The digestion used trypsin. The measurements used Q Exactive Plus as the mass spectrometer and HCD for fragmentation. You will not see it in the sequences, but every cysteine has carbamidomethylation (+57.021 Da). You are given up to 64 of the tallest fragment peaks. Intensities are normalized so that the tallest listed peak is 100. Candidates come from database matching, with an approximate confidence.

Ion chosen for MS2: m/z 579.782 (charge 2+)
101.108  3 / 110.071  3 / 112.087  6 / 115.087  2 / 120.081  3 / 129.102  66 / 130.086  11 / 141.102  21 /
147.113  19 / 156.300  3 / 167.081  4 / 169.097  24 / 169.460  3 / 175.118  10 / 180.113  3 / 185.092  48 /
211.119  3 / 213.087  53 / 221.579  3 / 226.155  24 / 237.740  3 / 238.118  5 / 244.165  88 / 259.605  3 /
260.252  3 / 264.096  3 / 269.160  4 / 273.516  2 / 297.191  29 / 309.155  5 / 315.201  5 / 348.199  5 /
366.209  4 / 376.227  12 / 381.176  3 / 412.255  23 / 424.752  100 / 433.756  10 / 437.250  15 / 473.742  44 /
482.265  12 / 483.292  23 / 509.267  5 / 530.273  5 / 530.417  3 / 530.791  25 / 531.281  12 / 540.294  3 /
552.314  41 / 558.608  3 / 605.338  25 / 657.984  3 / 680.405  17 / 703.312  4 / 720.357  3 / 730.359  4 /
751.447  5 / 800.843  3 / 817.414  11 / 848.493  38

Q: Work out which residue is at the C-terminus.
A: Lysine (K)

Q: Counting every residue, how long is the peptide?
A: Length: 11 residues.

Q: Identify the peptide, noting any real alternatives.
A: PDPAKS[+79.9663]APAPK 99%

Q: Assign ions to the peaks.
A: y(9)-H3PO4^2+ (424.75), y(2) (244.17), y(1)-H2O (129.10), b(2) (213.09), a(2) (185.09), y(9)^2+ (473.74), y(6)-H3PO4 (552.31), y(9)-H3PO4 (848.49), y(3)-H2O (297.19), prec-H3PO4^2+ (530.79), y(2)-H2O (226.16), internal-PA (169.10), y(4) (412.26), y(5) (483.29), internal-PA-CO (141.10), y(1) (147.11), y(7)-H3PO4 (680.41), y(10)-H3PO4^2+ (482.27), y(8)-H3PO4^2+ (376.23), y(1)-NH3 (130.09), b(9)-H3PO4 (817.41), y(8)-H3PO4 (751.45), y(3) (315.20), b(5) (509.27), Imm-K (101.11), b(4) (381.18)